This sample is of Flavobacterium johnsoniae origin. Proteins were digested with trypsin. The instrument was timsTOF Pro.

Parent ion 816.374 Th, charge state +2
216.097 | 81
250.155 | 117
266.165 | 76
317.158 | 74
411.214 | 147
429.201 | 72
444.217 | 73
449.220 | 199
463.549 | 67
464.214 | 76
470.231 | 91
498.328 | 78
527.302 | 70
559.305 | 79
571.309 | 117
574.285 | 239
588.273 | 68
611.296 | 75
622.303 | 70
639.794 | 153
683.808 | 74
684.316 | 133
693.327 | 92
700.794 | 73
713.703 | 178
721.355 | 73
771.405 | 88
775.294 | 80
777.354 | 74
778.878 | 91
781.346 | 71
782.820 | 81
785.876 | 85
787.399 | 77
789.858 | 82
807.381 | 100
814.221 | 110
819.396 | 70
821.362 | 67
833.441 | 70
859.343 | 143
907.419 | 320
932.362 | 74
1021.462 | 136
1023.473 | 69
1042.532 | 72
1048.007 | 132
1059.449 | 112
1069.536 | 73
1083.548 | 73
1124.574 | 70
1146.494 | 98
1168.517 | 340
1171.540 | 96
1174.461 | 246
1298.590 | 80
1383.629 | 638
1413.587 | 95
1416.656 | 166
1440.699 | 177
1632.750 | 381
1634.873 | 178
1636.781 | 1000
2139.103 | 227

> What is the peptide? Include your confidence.
FTSQFNGEFYTYK
Probability correct: 99%

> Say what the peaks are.
b(4) at 464.214; y(4) at 574.285; y(10)-18^2 at 639.794; y(5) at 721.355; y(7) at 907.419; y(8) at 1021.462; y(11) at 1383.629